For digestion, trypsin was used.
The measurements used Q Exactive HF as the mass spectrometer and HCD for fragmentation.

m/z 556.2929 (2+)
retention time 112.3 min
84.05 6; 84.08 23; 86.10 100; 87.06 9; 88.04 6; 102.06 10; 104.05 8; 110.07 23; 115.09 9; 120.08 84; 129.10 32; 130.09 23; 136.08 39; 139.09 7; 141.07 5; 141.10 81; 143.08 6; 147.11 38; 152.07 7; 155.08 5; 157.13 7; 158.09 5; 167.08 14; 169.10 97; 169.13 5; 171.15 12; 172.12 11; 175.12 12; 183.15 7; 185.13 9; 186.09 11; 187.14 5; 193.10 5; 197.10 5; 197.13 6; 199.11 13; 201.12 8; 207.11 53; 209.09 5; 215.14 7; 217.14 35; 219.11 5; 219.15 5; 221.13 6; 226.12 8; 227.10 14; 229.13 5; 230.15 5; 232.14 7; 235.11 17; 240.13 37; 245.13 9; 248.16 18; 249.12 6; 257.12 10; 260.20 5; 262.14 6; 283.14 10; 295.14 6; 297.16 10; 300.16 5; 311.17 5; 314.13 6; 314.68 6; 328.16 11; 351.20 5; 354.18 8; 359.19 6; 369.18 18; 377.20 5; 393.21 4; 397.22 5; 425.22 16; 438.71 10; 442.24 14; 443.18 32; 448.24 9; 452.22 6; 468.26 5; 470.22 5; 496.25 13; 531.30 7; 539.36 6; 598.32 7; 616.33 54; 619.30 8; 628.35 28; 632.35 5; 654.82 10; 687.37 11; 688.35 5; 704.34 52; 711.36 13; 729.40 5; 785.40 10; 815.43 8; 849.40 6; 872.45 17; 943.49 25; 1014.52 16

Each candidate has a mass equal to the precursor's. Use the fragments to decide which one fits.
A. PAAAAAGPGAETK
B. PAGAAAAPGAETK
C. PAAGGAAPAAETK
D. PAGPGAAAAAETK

C
Per candidate, the matched b and y ions number 10 for A, 10 for B, 16 for C and 8 for D.

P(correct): 99%
Peaks accounted for:
84.05,E-H2O immonium
84.08,K-NH3 immonium
102.06,E immonium
129.10,y1-H2O
130.09,y1-NH3
141.10,a2
147.11,y1
169.10,b2
186.09,int AGG
230.15,y2-H2O
240.13,b3
248.16,y2
257.12,int AAGG
297.16,b4
311.17,int AAPA
354.18,b5
359.19,y3-H2O
369.18,int PAAE
377.20,y3
397.22,a6
425.22,b6
448.24,y4
468.26,a7
470.22,int PAAET
496.25,b7
598.32,y6-H2O
616.33,y6
687.37,y7
815.43,y9
872.45,y10
943.49,y11
1014.52,y12